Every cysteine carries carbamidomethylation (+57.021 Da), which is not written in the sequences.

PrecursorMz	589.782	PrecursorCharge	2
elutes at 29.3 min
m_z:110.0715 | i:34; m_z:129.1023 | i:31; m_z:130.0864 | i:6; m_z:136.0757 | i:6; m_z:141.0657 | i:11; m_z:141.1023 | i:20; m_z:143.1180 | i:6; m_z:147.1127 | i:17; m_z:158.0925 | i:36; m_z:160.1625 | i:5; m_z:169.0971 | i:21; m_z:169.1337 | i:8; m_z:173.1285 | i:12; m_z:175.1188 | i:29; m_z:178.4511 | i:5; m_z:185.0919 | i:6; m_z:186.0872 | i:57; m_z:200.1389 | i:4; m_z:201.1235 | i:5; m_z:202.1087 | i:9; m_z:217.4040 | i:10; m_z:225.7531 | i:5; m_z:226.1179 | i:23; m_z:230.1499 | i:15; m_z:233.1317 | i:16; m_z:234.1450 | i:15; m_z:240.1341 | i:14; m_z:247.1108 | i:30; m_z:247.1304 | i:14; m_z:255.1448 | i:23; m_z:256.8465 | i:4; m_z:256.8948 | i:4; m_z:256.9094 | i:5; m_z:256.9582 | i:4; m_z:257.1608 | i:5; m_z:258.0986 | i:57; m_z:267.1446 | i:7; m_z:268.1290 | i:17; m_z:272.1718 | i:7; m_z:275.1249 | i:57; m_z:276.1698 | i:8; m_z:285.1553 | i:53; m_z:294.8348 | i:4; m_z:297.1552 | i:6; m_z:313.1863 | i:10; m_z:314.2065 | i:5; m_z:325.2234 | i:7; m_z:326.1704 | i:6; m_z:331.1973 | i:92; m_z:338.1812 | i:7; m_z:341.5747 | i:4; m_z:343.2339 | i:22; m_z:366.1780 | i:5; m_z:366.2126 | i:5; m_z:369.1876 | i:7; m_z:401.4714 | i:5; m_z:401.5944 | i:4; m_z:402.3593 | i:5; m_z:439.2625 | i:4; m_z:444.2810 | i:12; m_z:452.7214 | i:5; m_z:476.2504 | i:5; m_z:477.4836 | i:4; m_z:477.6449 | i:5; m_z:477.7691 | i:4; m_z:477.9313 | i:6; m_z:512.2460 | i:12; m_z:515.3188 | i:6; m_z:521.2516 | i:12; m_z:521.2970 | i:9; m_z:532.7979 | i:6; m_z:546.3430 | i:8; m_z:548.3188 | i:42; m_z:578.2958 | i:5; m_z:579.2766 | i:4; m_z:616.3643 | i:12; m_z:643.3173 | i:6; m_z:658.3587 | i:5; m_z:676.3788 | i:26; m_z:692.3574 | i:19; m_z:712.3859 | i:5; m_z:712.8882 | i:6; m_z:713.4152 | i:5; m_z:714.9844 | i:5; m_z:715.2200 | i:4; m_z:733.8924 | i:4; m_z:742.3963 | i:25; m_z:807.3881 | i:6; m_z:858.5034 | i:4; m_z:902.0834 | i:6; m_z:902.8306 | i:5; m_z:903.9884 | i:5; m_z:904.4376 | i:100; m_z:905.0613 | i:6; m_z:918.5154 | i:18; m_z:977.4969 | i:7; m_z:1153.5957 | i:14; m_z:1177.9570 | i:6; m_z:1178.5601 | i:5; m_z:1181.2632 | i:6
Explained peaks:
y1 +R 175.12
y4 +IMC 579.28
y5 +L 692.36
y6 +D 807.39
y7 +P 904.44
y7++ 452.72
y8++ +H 521.25
b2 +HH 275.12
y1-NH3 158.09
y8-H2O++ 512.25
a2 247.13
precursor 1178.56
internal PDL 326.17
imm H 110.07
Plausible peptides:
* HHPDLIMCR [firm]
PTMs: only the fixed ones
Elemental formula: C49H79N17O13S2
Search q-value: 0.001
Order not shown by the fragments: I6-C8

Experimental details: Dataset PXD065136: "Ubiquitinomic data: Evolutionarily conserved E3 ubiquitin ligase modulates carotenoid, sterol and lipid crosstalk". Sample: Phaffia rhodozyma. Sample details: strain: CBS 6938; genotype: wild type; material: cells; time: 12 h culture; extract: K-ε-GG ubiquitin remnant peptide enrichment. Digest: trypsin. Spectra were acquired by HCD fragmentation; the instrument was Q Exactive HF-X.